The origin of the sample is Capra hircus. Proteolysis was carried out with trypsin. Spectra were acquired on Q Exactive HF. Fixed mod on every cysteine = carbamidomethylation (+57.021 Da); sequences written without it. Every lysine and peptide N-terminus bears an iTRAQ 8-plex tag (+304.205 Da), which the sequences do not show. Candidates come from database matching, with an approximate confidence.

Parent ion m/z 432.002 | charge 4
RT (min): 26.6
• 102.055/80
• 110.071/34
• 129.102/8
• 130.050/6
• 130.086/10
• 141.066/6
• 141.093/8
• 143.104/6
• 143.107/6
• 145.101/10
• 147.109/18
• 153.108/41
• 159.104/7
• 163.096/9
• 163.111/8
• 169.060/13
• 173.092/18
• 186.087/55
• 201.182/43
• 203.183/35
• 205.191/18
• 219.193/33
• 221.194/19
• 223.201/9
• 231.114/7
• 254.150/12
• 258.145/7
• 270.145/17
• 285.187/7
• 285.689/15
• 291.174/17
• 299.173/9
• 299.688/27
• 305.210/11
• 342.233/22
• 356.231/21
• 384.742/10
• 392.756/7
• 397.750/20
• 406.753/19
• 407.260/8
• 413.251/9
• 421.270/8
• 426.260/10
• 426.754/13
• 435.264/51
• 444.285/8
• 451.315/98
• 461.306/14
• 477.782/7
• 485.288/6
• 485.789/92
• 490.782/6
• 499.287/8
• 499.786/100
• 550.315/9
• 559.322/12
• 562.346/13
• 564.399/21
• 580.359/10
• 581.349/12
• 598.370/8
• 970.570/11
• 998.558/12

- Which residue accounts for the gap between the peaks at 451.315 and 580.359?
  The peaks are 129.044 apart, matching glutamate (E) with residue mass 129.043.

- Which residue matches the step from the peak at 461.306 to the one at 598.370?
  The gap amounts to 137.064; the matching residue is histidine (H) at residue mass 137.059.

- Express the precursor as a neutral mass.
  First m/z − 1.00728, then × 4: 1723.979 Da.

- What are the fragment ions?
  451.315 y1, 580.359 y2, 461.306 b1, 598.370 b2, 299.688 b2++, 356.231 b3++, 406.753 b4++, 435.264 b5++, 998.558 b6, 499.786 b6++, 562.346 y2-H2O, 581.349 b2-NH3, 291.174 b2-NH3++, 397.750 b4-H2O++, 426.260 b5-H2O++, 426.754 b5-NH3++, 490.782 b6-H2O++, 970.570 a6, 102.055 imm. E, 110.071 imm. H, 305.210 intact tag

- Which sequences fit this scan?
  RHLTGEFEK
Posterior probability: 99%

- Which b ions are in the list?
  b1, b2, b3, b4, b5 and b6.

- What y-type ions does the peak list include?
  y1 and y2.

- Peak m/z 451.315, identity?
  m/z 451.315 = y1; the last residue (K), charge 1+.